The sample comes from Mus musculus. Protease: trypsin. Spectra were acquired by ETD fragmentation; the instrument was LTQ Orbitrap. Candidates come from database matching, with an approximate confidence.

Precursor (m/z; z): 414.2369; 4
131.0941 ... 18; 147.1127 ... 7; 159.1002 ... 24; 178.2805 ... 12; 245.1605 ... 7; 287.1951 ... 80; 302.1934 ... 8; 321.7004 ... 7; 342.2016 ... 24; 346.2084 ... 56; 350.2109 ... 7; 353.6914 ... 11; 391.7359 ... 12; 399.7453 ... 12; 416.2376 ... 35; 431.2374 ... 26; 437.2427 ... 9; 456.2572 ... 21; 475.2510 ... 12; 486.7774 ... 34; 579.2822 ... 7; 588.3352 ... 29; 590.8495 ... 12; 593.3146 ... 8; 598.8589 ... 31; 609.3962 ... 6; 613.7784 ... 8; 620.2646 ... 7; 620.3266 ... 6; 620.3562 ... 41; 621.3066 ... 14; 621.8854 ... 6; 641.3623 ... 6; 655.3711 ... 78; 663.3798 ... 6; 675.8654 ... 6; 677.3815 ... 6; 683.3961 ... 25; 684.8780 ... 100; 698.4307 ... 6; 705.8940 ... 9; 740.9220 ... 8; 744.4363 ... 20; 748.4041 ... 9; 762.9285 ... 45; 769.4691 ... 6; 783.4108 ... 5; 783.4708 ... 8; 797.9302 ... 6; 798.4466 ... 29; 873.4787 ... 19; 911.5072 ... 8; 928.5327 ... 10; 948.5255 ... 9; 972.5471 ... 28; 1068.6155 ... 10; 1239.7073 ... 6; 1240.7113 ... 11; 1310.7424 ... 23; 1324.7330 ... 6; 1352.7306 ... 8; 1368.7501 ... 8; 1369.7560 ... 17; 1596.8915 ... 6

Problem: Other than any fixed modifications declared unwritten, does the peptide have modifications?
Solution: No.

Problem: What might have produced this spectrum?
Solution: LNTEIREVGPIERK
Certainty: secure
Could also be: -

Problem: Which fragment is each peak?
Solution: {"c_12^2": 684.8780, "z_2": 287.1951, "z_11^2": 655.3711, "c_3": 346.2084, "c_13^2": 762.9285, "c_11^2": 620.3562, "z_3": 416.2376, "c_8^2": 486.7774, "c_5": 588.3352, "c_8": 972.5471, "z_6": 683.3961, "z_6^2": 342.2016, "z_11+H": 1310.7424, "z_8^2": 456.2572, "c_6": 744.4363, "c_7": 873.4787, "z_1": 131.0941, "z_10^2": 590.8495, "c_4": 475.2510, "z_7^2": 391.7359, "z_9+H": 1068.6155, "c_7^2": 437.2427, "z_12^2": 705.8940, "z_8": 911.5072, "c_12": 1368.7501, "z_7+H": 783.4708, "y_1": 147.1127, "c_2": 245.1605, "c_11": 1239.7073}